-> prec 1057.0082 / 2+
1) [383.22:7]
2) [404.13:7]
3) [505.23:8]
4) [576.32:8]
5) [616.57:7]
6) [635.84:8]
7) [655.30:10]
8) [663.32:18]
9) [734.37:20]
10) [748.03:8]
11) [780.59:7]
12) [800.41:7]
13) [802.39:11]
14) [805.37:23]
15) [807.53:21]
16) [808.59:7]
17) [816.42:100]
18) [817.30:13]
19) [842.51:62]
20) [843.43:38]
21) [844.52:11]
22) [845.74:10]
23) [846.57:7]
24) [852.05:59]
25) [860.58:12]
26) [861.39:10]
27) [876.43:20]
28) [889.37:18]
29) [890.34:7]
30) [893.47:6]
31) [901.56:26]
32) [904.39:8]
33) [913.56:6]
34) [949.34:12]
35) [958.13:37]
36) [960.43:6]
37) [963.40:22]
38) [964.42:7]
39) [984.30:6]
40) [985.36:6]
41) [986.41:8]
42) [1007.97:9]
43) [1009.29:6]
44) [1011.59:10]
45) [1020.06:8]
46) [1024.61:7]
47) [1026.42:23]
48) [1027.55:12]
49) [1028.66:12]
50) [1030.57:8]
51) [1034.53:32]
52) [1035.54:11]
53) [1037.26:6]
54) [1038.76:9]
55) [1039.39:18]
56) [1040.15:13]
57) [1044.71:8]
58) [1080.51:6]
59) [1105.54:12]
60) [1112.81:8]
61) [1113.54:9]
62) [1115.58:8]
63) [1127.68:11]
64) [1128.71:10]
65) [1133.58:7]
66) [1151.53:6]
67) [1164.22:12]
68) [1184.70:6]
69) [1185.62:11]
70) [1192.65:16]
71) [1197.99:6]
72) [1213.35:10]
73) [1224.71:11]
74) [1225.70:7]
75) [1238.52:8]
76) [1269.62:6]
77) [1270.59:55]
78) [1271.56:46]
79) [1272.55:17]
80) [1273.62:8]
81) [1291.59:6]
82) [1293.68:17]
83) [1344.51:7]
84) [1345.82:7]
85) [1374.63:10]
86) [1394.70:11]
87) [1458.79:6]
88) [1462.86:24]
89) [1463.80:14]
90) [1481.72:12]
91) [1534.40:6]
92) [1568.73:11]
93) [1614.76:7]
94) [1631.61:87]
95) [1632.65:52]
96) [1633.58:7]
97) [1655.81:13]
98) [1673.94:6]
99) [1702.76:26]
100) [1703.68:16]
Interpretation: VVLVAPC[+57.0215]SC[+57.0215]THSFNTHQR 99%
Modified residues: carbamidomethylation on C7 and carbamidomethylation on C9
Error: +1.2 ppm
Organism: Chlamydomonas reinhardtii
Stretches of unproven order: S8-C9, N14-T15, H16-R18
Ions assigned: 655.30 y5, 802.39 y6, 889.37 y7, 1026.42 y8, 1127.68 y9, 1374.63 y11, 1534.40 y12, 1631.61 y13, 816.42 y13++, 1702.76 y14, 852.05 y14++, 901.56 y15++, 958.13 y16++, 986.41 b9, 1224.71 b11, 1458.79 b13, 1673.94 b15, 1009.29 y8-NH3, 1269.62 y10-H2O, 1293.68 b12-H2O, 1655.81 b15-H2O, 383.22 a4, 890.34 y7 isotope, 1027.55 y8 isotope, 1128.71 y9 isotope, 1225.70 b11 isotope, 1632.65 y13 isotope, 1703.68 y14 isotope

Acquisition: The sample derives from Chlamydomonas reinhardtii. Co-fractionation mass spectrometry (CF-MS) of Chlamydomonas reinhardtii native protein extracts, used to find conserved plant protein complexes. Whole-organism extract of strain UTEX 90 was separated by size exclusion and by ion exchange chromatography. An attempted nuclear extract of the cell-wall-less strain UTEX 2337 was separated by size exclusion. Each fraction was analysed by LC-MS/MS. Recorded for this sample: run type: fraction series; strain: UTEX 2337 (cell wall-less); material: whole cells; extract: nuclear extract (CelLytic PN kit); method: size exclusion fractionation (BioSep-SEC-s4000), Orbitrap Fusion; fraction: 14. Protease used: trypsin. Fragment masses are of low resolution, good to about 0.5 m/z.